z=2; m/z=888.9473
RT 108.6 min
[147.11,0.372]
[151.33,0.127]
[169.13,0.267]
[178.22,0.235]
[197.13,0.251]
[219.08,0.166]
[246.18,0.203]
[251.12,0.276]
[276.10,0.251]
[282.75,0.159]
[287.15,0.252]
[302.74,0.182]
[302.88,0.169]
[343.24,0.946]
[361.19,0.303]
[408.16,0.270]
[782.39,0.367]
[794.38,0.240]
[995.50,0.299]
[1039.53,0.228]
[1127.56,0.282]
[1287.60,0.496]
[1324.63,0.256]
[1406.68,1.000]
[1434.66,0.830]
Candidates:
- FRYPFAPMYGGFPVK (strong)
Modified residues: none
Chemical formula: C89H121N19O18S
Monoisotopic mass: 1775.8858 Da
Matched intensity: 63%
Bonds covered: 5 of 14
Protein: DGAT1/2-independent enzyme synthesizing storage lipids (TMEM68, Q96MH6)
Position in protein: 259-273
Observed mass: 1775.880 Da
Explained peaks:
147.11 → y1 +K
246.18 → y2 +V
343.24 → y3 +P
995.50 → y9
782.39 → b6
1287.60 → b11
1434.66 → b12 +F
287.15 → b2-NH3
1406.68 → a12
169.13 → internal PV-CO
197.13 → internal PV

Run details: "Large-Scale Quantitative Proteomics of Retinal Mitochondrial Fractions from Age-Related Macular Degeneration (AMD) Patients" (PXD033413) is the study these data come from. The material is from Homo sapiens. Proteolysis was carried out with trypsin. Acquired on Orbitrap Fusion Lumos.